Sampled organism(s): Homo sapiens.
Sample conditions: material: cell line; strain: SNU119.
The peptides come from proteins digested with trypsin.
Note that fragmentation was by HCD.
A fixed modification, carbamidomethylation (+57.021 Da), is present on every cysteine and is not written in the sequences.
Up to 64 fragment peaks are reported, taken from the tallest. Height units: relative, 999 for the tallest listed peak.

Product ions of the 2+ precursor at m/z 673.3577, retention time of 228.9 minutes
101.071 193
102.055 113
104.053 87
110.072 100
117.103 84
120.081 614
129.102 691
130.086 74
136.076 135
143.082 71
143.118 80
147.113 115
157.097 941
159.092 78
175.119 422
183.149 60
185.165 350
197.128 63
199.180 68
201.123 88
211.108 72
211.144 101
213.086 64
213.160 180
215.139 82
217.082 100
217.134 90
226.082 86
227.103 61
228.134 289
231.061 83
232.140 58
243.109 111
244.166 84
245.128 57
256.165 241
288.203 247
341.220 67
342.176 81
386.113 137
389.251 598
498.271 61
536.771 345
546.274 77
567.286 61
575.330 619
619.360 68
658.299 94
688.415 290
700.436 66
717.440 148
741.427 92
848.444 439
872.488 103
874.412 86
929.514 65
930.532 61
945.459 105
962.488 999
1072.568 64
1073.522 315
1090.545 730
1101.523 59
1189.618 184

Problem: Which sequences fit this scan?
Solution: (carb)-LVQNCLWTLR
Posterior probability: 0.99
Close rivals: none close

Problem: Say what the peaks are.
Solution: 175.119 = y1+ +R, 288.203 = y2+ +L, 389.251 = y3+ +T, 575.330 = y4+ +W, 688.415 = y5+ +L, 848.444 = y6+ +C, 962.488 = y7+ +N, 1090.545 = y8+ +Q, 1189.618 = y9+ +V, 157.097 = b1+ +(carb)-L, 256.165 = b2+ +V, 498.271 = b4+ +QN, 658.299 = b5+ +C, 945.459 = y7-NH3+, 1073.522 = y8-NH3+, 536.771 = y8-H2O++, 129.102 = a1+, 197.128 = int(TL-H2O), 215.139 = int(TL), 228.134 = int(VQ), 243.109 = int(QN), 342.176 = int(VQN), 101.071 = imm. Q, 159.092 = imm. W

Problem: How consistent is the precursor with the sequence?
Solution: The calculated value is m/z 673.3559, and the resulting error is +2.7 ppm.

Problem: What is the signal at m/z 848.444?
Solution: The signal at m/z 848.444 is annotated y6+: the last 6 residues (CLWTLR), charge 1+.

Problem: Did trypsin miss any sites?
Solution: None.